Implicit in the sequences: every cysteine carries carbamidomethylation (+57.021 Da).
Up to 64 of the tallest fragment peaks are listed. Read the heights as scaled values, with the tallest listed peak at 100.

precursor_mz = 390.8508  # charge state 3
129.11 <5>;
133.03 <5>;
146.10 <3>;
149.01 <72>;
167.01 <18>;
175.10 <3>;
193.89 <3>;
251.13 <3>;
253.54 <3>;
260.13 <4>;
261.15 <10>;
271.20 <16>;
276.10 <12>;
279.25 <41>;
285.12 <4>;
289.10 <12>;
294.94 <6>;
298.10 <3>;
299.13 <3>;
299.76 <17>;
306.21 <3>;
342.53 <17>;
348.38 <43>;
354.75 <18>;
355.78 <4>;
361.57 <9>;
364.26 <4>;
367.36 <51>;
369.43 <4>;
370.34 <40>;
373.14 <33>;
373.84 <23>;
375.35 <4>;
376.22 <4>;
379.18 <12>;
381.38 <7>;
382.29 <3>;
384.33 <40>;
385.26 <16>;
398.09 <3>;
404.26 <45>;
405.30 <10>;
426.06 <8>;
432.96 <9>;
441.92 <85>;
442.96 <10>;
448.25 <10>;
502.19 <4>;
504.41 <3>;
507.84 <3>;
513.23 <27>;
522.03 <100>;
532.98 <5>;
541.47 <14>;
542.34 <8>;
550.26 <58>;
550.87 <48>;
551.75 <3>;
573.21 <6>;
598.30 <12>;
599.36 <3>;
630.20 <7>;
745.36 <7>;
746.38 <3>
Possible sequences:
1) AGCHFGHQTR (firm)
Modified residues: only the fixed ones; Calculated mass: 1169.5149 Da; Error: +13.4 ppm; Backbone bonds with an ion: 9 of 9; Precursor neutral mass: 1169.531 Da
Fragment assignments: 129.11 b2, 175.10 y1, 261.15 a3, 271.20 y4(2+) or b3-18, 276.10 y2, 289.10 b3, 299.76 y5(2+), 348.38 y8(3+), 367.36 y9(3+), 373.14 y6(2+), 384.33 b7(2+), 404.26 y3, 405.30 y3 M+1, 426.06 b4, 432.96 y7-18(2+), 441.92 y7(2+), 448.25 b8(2+), 522.03 y8(2+), 541.47 y9-18(2+) or y4, 550.26 y9(2+), 573.21 b5, 598.30 y5, 599.36 y5 M+1, 630.20 b6, 745.36 y6, 746.38 y6 M+1

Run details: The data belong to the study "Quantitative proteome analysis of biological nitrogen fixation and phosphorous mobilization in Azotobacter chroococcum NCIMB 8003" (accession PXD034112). Experimental condition: organism: Azotobacter chroococcum; strain: NCIMB 8003; material: cells. Cleavage enzyme: trypsin. How were the spectra acquired? On Orbitrap Fusion, using CID. The fragment scans are low resolution (about ±0.5 m/z).